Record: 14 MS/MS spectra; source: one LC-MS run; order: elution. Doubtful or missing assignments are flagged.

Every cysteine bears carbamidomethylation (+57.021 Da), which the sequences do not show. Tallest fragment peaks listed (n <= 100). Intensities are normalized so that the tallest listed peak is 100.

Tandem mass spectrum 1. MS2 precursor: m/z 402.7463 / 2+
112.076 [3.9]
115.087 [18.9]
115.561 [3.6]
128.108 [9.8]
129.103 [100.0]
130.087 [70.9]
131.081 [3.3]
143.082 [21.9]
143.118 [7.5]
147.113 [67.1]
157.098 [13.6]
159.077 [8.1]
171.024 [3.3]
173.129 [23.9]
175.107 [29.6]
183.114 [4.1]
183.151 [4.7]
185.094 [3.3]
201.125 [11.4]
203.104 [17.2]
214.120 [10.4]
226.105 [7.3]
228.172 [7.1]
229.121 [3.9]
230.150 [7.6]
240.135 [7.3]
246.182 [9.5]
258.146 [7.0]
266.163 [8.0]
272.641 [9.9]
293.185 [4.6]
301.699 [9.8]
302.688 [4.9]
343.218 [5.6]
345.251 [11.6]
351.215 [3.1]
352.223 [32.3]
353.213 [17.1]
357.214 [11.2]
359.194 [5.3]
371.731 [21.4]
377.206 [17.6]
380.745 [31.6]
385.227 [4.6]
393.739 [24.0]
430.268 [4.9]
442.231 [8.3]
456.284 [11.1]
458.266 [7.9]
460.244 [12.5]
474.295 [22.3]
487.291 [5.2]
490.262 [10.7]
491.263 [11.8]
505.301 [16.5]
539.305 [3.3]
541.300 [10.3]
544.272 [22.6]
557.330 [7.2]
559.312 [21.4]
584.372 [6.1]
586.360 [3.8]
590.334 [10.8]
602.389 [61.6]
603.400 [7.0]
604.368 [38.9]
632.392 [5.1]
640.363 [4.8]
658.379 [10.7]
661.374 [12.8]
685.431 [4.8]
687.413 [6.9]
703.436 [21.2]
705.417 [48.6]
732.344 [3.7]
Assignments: y1-H2O+ 129.103, y1-NH3+ 130.087, y1+ 147.113, y5+ 602.389, y6++ 352.223, a2+ 175.107, precursor-H2O++ 393.739, y4+ 474.295, b5+ 559.312, y6+ 703.436, b2+ 203.104, b4+ 460.244, y3+ 345.251, int EV-CO 201.125, int KEV 357.214, y4-H2O+ 456.284, b6+ 658.379, b5-H2O+ 541.300, y5++ 301.699, y2+ 246.182, b4-H2O+ 442.231, int TKEV 458.266, int TK 230.150, int KE-H2O 240.135, y2-H2O+ 228.172, int KE 258.146, y6-H2O++ 343.218, int TKE 359.194, y6-H2O+ 685.431, b6-H2O+ 640.363, y5-NH3++ 293.185, int EV 229.121, b2-H2O+ 185.094
Best candidate: TTKEVVK (confidence 0.95)
Formula: C35H65N9O12; Error: +3.4 ppm; Neutral mass: 803.478 Da

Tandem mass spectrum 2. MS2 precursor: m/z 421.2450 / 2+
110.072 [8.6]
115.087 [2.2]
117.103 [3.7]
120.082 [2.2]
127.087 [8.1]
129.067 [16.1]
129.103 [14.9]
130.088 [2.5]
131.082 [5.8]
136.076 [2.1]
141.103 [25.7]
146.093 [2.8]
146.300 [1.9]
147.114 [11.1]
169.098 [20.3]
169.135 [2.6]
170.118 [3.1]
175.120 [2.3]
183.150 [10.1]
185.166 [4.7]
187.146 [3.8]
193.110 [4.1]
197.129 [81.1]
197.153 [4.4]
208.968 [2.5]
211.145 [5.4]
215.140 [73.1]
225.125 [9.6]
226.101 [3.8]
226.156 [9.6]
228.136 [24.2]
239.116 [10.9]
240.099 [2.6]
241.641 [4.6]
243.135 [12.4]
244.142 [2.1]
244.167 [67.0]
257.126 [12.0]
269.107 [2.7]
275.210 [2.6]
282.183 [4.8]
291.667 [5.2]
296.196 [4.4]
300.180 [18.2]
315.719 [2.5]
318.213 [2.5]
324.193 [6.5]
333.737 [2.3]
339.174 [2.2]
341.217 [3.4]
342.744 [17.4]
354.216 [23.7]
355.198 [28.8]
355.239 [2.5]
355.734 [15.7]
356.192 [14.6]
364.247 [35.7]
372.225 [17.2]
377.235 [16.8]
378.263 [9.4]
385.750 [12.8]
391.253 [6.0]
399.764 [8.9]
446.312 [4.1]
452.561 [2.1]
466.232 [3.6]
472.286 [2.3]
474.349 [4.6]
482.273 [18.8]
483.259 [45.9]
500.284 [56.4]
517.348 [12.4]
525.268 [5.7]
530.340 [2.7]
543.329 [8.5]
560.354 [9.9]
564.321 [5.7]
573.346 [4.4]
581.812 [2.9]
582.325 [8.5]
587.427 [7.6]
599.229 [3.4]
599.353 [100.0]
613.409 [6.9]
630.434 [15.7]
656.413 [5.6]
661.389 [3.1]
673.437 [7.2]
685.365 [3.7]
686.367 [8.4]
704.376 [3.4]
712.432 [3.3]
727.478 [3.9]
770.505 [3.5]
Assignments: y5+ 599.353, a2+ 215.140, y2+ 244.167, y4+ 500.284, y4-NH3+ 483.259, y3-NH3+ 355.198, int VQ 228.136, y3-H2O+ 354.216, y4-H2O+ 482.273, y5++ 300.180, y3+ 372.225, y1-H2O+ 129.103, int VQQ 356.192, b2+ 243.135, int QQ 257.126, y1+ 147.114, b2-H2O+ 225.125, y2-H2O+ 226.156, y5-NH3+ 582.325, b3-H2O+ 324.193, y5-NH3++ 291.667, int IVQ 341.217, y6+ 712.432, y1-NH3+ 130.088
Best candidate: EIVQQPK (confidence 0.95)
Formula: C37H64N10O12; Error: +5.9 ppm; Neutral mass: 840.475 Da

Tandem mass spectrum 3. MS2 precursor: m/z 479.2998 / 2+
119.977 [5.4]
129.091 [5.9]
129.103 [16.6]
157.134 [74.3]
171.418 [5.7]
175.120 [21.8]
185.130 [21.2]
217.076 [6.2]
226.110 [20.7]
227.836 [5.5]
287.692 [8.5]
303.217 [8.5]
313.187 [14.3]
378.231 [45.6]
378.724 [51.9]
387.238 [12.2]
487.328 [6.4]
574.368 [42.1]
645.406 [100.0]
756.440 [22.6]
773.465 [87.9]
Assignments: y5+ 645.406, y6+ 773.465, a2+ 157.134, y6-NH3++ 378.724, y6-H2O++ 378.231, y6-NH3+ 756.440, y1+ 175.120, b2+ 185.130, b3+ 313.187, y6++ 387.238
Best candidate: ALQKTLQR (confidence 0.60) or another sequence or form (confidence 0.40)
Neutral mass: 956.585 Da

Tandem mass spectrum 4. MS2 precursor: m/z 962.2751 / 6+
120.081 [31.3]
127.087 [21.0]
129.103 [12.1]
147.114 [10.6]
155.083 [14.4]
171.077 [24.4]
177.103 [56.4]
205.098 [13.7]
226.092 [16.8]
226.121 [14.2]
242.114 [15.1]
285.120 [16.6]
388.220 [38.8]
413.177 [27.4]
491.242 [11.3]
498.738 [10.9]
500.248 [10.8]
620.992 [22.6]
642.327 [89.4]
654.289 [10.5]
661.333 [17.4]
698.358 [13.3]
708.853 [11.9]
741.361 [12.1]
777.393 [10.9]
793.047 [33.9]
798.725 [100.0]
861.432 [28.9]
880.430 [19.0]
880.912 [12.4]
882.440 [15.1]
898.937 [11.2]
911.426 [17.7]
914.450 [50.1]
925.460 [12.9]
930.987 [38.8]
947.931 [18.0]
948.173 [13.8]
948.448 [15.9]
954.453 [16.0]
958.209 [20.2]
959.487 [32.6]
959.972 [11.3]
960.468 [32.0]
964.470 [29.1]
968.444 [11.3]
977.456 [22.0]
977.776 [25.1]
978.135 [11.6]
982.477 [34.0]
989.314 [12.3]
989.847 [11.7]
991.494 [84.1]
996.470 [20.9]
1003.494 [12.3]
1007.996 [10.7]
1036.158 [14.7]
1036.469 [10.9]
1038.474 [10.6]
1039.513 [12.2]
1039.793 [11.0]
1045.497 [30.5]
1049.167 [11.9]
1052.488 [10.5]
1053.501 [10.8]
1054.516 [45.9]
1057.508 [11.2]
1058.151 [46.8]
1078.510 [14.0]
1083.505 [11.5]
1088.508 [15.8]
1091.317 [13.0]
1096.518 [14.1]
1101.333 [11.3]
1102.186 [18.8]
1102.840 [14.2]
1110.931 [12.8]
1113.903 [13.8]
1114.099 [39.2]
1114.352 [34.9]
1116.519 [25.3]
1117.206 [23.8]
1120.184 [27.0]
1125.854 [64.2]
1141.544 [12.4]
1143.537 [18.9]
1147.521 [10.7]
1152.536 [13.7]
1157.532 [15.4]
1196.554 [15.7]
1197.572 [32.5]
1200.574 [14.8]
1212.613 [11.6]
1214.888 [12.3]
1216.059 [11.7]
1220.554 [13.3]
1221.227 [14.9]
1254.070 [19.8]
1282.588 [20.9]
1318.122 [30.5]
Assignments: nothing assigned
Best candidate: unassigned
Neutral mass: 5767.607 Da

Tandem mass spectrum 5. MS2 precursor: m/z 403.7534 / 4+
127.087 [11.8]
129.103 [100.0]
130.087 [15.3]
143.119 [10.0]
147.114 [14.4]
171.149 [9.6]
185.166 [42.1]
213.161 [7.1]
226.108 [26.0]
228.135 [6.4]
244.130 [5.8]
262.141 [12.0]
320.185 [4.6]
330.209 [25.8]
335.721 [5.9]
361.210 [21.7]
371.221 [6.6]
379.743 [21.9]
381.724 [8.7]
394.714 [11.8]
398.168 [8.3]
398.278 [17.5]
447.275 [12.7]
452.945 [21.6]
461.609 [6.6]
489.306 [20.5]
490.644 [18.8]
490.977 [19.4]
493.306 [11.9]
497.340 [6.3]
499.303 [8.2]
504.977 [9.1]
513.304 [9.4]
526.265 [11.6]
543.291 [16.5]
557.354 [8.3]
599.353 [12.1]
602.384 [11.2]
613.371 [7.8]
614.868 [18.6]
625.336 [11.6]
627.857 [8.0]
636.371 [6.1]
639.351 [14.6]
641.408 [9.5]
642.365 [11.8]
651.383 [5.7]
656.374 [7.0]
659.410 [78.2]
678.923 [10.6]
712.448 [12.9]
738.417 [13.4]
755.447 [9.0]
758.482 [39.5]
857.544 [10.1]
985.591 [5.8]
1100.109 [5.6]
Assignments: y1-H2O+ 129.103, y7+ 659.410, y7++ 330.209, y5+ 489.306, y1-NH3+ 130.087, y1+ 147.114, b6+ 712.448, b5+ 599.353, y6+ 602.384, y7-H2O+ 641.408
Best candidate: QIFIPILQGLALASK (confidence 0.90)
Formula: C77H130N18O19; Error: +5.3 ppm; Neutral mass: 1610.984 Da

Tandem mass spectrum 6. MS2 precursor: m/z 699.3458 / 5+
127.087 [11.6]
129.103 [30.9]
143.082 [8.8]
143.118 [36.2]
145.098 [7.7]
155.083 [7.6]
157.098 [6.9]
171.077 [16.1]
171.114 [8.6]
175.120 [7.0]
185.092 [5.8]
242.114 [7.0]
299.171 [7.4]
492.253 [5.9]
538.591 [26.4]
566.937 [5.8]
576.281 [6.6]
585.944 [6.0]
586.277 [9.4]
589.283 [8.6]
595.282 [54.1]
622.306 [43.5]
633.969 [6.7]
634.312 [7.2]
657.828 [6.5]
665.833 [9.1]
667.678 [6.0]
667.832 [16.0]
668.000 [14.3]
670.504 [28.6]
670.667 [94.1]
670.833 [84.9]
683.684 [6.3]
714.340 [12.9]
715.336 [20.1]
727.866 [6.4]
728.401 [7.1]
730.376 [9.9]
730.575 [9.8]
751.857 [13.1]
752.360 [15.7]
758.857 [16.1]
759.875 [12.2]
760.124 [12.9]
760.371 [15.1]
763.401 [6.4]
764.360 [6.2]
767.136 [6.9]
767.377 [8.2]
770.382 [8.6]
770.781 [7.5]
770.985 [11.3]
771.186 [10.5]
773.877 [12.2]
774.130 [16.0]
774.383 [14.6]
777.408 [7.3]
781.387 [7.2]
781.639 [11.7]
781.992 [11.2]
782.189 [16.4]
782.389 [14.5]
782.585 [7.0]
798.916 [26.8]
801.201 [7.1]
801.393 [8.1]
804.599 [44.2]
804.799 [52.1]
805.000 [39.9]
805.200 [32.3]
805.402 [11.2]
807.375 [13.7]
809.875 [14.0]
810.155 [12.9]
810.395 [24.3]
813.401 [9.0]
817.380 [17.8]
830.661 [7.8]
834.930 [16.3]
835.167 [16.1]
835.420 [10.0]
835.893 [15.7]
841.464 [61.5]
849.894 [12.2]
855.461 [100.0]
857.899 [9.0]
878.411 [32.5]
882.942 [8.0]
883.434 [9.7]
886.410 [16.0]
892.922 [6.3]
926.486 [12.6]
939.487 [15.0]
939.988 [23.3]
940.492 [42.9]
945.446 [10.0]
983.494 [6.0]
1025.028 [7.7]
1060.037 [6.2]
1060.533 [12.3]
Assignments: nothing assigned
Best candidate: no confident match
Neutral mass: 3491.693 Da

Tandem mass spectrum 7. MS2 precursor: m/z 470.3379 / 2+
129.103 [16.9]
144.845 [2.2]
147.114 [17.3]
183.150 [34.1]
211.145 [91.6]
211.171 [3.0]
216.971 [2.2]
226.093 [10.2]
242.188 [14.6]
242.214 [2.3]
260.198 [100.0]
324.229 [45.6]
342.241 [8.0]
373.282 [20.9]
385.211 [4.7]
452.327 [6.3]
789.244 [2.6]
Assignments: y2+ 260.198, y3+ 373.282, y1+ 147.114, y1-H2O+ 129.103, y2-H2O+ 242.188
Best candidate: AVLVALILK (confidence 0.30) or another sequence or form (confidence 0.70)
Neutral mass: 938.661 Da

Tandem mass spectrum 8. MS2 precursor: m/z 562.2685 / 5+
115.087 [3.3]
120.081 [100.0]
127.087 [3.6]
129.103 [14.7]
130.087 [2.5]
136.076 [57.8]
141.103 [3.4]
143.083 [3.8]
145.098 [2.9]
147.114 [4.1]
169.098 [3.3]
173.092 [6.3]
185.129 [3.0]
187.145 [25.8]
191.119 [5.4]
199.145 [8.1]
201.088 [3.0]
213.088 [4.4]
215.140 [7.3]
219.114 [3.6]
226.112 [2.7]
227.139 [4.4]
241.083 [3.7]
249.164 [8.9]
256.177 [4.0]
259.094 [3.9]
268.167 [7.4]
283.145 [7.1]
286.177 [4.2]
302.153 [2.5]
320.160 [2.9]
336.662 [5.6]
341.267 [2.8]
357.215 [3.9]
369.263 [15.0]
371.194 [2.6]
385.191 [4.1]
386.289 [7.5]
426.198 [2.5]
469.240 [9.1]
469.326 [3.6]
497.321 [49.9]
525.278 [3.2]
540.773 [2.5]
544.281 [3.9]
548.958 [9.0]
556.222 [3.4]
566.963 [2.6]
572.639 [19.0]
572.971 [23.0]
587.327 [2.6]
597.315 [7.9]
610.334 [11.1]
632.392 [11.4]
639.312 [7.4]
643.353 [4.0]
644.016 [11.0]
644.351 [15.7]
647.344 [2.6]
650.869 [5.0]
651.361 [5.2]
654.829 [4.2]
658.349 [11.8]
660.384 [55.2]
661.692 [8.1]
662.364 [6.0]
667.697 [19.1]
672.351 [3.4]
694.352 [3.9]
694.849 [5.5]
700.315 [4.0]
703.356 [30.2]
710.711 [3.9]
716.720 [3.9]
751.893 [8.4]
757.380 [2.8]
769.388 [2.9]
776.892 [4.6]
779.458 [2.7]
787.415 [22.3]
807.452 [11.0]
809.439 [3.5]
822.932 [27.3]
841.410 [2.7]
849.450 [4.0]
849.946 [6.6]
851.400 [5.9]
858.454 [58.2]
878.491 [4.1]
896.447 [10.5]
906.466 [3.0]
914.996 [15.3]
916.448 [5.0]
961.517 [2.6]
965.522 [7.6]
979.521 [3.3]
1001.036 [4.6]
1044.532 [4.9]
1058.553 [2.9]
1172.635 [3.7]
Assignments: immonium F 120.081, immonium Y 136.076, y12++ 703.356, y1-H2O+ 129.103, y12+++ 469.240, y10++ 597.315, y7+ 851.400, y12-NH3++ 694.849, y13++ 776.892, y11++ 654.829, y1+ 147.114, b5+ 700.315, y12-H2O++ 694.352, y14++ 841.410, y1-NH3+ 130.087, y9++ 540.773, y7++ 426.198
Best candidate: YKM[Oxidation]NFPAEEEFPDLTKHNNHMAK (confidence 0.90)
Formula: C124H183N33O38S2; Error: +7.8 ppm; Neutral mass: 2806.306 Da

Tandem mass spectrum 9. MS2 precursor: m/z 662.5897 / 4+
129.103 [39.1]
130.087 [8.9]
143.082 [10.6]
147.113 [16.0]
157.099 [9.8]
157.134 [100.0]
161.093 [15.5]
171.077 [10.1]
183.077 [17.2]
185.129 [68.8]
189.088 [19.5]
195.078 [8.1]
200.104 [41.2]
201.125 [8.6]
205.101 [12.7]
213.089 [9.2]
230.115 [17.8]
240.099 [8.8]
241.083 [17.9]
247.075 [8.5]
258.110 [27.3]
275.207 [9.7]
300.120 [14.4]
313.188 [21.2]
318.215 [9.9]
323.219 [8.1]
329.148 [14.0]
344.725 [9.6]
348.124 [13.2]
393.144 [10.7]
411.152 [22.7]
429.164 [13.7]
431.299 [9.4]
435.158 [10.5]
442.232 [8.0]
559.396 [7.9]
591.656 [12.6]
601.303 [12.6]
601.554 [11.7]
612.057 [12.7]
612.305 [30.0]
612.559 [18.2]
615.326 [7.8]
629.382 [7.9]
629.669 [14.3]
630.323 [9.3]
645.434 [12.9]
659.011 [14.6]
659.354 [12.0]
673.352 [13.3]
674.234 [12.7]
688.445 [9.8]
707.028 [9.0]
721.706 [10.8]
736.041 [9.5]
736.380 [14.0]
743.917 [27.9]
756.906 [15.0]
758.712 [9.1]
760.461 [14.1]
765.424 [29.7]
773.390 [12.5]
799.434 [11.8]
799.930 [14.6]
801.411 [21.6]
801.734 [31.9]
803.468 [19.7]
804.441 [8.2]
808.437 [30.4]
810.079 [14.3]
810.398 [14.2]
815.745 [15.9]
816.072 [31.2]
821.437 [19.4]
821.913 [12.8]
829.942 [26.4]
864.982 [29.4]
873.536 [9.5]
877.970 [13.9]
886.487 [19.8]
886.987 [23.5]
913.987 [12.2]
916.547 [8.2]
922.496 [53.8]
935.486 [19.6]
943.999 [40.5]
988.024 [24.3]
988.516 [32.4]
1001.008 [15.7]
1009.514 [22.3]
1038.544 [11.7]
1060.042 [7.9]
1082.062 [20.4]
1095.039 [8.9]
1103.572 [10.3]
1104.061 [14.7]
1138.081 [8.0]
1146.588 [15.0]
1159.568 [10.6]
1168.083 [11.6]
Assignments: a2+ 157.134, b2+ 185.129, y1-H2O+ 129.103, b3+ 313.188, y14-H2O++ 821.437, y1+ 147.113, y13-H2O++ 756.906, y19+++ 13C 736.380, b7+ 773.390, y20++ 1168.083, y20-NH3++ 1159.568, y19+++ 736.041, y19-NH3++ 1095.039, y1-NH3+ 130.087, b4+ 442.232
Best candidate: ALQEM[Oxidation]LANTEEKAEGLVDVEKWK (confidence 0.60) or another sequence or form (confidence 0.40)
Neutral mass: 2646.330 Da

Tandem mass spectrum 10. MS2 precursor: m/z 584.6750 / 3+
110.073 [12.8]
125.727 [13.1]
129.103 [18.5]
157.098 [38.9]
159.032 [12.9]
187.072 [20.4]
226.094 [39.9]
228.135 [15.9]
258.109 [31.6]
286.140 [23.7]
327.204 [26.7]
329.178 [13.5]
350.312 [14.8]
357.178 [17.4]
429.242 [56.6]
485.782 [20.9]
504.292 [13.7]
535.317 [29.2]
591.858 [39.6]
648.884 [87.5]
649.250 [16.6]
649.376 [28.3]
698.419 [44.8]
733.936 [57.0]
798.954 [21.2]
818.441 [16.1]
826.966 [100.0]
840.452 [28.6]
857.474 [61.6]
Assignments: y15++ 826.966, y11++ 648.884, y7+ 857.474, y13++ 733.936, y7++ 429.242, y12++ 698.419, y10++ 591.858, b2+ 157.098, int GEA 258.109, y9++ 535.317, y7-NH3+ 840.452, int VNL 327.204, b3+ 286.140, y8++ 485.782, int GE 187.072, a2+ 129.103, b4+ 357.178, int NL 228.135
Best candidate: VGEAVNLVIPFQGRPR (confidence 0.99)
Formula: C79H130N24O21; Error: +10.8 ppm; Neutral mass: 1751.003 Da

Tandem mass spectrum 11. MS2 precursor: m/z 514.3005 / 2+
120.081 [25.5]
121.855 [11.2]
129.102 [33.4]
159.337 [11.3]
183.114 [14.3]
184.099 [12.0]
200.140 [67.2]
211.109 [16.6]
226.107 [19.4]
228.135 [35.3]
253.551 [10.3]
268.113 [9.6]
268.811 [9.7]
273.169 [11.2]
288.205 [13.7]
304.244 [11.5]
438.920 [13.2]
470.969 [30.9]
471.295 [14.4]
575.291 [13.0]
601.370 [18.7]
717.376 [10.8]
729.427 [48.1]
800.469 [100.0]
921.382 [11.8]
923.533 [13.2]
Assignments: y8+ 800.469, a2+ 200.140, y7+ 729.427, b2+ 228.135, y5+ 601.370, b2-NH3+ 211.109, y2+ 288.205
Best candidate: NLAGALAELR (confidence 0.85) or another sequence or form (confidence 0.15)
Formula: C44H78N14O14; Error: +4.1 ppm; Neutral mass: 1026.586 Da

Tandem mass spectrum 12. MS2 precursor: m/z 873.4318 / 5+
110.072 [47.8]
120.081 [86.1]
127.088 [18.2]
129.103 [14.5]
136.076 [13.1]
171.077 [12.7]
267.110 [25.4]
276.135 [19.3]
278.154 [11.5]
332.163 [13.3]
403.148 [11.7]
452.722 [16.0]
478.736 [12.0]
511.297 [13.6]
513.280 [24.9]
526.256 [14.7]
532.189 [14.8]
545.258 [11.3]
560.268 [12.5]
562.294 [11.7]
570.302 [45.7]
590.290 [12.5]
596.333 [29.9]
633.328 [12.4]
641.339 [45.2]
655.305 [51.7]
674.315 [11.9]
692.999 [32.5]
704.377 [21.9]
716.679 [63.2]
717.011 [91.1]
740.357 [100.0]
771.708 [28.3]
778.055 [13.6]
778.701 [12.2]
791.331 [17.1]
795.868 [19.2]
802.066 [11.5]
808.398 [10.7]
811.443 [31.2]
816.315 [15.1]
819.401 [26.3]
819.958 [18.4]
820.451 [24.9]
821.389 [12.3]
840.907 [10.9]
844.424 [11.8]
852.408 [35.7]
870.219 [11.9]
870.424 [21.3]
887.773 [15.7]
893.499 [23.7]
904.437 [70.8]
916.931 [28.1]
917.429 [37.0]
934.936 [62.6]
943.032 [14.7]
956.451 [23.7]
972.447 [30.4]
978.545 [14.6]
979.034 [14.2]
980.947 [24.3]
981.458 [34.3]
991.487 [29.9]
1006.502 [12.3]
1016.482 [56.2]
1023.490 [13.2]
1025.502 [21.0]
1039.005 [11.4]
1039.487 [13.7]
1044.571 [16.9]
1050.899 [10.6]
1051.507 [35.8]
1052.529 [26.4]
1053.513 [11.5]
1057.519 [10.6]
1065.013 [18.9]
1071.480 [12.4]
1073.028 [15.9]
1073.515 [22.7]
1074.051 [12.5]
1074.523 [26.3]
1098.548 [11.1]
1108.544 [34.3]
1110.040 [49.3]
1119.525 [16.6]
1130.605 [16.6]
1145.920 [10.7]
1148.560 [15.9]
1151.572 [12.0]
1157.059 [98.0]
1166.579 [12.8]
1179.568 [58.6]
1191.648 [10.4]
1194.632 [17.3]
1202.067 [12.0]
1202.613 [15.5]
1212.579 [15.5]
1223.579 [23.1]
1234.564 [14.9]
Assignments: b20+++ 740.357, b19+++ 13C 717.011, immonium F 120.081, b19+++ 716.679, y18++ 1016.482, b17+++ 655.305, b20++ 1110.040, immonium H 110.072, y16++ 13C 917.429, y15++ 852.408, y20++ 1108.544, b18+++ 692.999, y17-NH3++ 972.447, y16++ 916.931, y28+++ 1052.529, y8+ 819.401, b19++ 1074.523, b2+ 267.110, int RVEQ 513.280, y17++ 980.947, y9+ 956.451, y7+ 704.377, y14++ 795.868, y10+ 1119.525, y19++ 1073.028, b7+ 816.315, y11+ 1234.564, b21+++ 778.055, immonium Y 136.076, b21++ 1166.579, y10++ 560.268, b10+ 1071.480, y6+ 633.328, y9++ 478.736, b22++ 1202.067, y12++ 674.315, b23+++ 844.424, y5+ 562.294, b18++ 1039.005, y5-NH3+ 545.258
Best candidate: HEAFESDLAAHQDRVEQIAAIAQELNELDYHDAASVNSR (confidence 0.90)
Formula: C185H284N56O67; Error: +15.8 ppm; Neutral mass: 4362.123 Da

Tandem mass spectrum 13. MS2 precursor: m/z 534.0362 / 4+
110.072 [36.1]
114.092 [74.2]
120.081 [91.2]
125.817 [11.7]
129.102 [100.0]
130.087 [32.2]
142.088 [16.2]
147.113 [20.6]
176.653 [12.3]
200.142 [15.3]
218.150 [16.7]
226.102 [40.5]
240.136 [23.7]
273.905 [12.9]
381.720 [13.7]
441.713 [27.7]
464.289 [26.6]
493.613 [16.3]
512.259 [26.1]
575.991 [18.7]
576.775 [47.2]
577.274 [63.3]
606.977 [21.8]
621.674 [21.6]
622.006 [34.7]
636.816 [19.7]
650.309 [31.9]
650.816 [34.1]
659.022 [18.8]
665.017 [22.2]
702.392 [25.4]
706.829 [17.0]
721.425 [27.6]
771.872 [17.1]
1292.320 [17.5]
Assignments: y1-H2O+ 129.102, immonium F 120.081, a1+ 114.092, b9++ 13C 577.274, b9++ 576.775, immonium H 110.072, y15+++ 13C 622.006, b10++ 13C 650.816, y1-NH3+ 130.087, b10++ 650.309, y6+ 721.425, y4+ 464.289, b8++ 512.259, y15+++ 621.674, y1+ 147.113, y14+++ 575.991, y2+ 218.150, b1+ 142.088, y2-H2O+ 200.142
Best candidate: [Acetyl]-VEHWRSSVEFLEKFVAK (confidence 0.99)
Formula: C100H149N25O27; Error: +4.8 ppm; Neutral mass: 2132.116 Da

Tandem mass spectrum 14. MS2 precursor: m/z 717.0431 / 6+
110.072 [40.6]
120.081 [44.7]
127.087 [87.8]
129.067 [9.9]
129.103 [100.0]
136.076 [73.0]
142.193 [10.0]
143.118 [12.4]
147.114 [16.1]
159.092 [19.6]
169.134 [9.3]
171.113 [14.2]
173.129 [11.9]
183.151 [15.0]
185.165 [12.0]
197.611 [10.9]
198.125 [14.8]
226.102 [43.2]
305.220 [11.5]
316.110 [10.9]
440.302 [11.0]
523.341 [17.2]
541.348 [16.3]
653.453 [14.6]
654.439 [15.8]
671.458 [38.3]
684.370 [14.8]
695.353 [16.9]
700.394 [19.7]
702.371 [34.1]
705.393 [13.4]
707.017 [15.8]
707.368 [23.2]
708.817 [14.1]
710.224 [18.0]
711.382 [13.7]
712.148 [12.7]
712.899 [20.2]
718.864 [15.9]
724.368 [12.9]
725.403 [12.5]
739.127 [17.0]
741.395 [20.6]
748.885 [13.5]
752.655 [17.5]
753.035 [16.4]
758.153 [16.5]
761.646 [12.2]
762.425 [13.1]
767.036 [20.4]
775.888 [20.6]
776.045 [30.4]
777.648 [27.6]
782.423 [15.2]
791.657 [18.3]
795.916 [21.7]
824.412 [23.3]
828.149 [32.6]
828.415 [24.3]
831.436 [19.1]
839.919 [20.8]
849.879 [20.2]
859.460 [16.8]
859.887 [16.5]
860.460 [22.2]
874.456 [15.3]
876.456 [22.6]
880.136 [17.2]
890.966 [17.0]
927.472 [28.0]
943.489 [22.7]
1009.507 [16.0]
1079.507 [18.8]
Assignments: nothing assigned
Best candidate: unknown
Neutral mass: 4296.215 Da

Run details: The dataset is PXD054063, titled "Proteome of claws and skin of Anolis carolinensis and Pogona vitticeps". Organisms in this study: Anolis carolinensis and Pogona vitticeps. The study tests whether genes linked to claws (hair keratin homologs and epidermal differentiation complex genes EDYM1 and EDCCs) are expressed as proteins in lizard claws. Claws or claw-bearing toes and skin of the green anole and bearded dragon were compared by shotgun proteomics. Experimental condition: material: back skin. Proteolysis was carried out with trypsin. Instrument and fragmentation method: Orbitrap Exploris 480, HCD.